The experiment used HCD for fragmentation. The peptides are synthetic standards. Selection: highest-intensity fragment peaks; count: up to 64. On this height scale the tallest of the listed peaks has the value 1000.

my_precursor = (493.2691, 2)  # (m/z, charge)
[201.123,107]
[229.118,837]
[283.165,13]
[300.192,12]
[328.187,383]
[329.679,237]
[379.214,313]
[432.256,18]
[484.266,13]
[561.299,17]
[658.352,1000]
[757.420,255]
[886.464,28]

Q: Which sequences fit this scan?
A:
1. VEVPESGLR (prob. 0.99)

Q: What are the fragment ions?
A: 201.123 a2 | 229.118 b2 | 300.192 a3 | 328.187 b3 | 329.679 y6++ | 379.214 y7++ | 432.256 y4 | 484.266 precursor-H2O++ | 561.299 y5 | 658.352 y6 | 757.420 y7 | 886.464 y8

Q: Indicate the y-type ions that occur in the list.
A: y4, y5, y6, y7 and y8.

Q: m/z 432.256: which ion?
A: m/z 432.256, ion y4, the last 4 residues (SGLR), charge 1+.

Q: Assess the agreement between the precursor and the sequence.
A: The calculated m/z is 493.2693, so the error is -0.4 ppm.